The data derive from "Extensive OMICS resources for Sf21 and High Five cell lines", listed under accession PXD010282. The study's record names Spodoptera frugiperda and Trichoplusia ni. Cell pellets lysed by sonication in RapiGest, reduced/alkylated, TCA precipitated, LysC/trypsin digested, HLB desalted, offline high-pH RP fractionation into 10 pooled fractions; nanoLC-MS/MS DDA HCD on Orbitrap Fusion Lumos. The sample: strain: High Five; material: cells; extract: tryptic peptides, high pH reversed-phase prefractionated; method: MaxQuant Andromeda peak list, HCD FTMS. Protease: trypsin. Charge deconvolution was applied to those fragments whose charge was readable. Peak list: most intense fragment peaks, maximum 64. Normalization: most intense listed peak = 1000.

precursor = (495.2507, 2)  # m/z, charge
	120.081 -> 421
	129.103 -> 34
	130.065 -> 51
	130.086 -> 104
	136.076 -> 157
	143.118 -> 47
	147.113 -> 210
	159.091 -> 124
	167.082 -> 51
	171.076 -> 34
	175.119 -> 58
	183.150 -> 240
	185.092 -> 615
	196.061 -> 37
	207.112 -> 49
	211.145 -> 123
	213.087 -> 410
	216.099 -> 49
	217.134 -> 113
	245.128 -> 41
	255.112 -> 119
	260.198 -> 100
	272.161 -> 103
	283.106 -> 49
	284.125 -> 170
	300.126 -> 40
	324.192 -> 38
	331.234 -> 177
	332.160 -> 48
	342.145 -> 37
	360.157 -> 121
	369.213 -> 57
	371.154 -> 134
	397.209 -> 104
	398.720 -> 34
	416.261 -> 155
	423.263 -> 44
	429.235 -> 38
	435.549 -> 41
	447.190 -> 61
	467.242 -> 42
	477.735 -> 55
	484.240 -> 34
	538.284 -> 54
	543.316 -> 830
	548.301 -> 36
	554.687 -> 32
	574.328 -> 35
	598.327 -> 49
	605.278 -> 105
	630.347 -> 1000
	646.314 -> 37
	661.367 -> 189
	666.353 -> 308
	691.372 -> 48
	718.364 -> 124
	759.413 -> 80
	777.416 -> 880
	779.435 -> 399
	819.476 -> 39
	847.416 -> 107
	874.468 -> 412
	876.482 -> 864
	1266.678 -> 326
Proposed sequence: DPFSPDALK, 99%
Mods: none | Elemental formula: C45H68N10O15 | Monoisotopic mass: 988.4866 Da | Precursor mass error: +0.3 ppm | Matched intensity: 57% | Backbone bonds with an ion: 7 of 8 | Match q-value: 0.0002 | Organism: Trichoplusia ni | Observed mass: 988.487 Da | Order taken from the database: P5-D6
Annotated peaks: 120.081: F immonium, 129.103: y1-H2O, 130.086: y1-NH3, 147.113: y1, 185.092: a2, 213.087: b2, 217.134: int. PF-CO, 245.128: int. PF, 260.198: y2, 272.161: y5²⁺, 284.125: int. PDA, 331.234: y3, 332.160: a3, 342.145: b3-H2O, 360.157: b3, 371.154: int. SPDA, 397.209: int. PDAL, 429.235: y4-NH3, 447.190: b4, 543.316: y5, 630.347: y6, 777.416: y7, 874.468: y8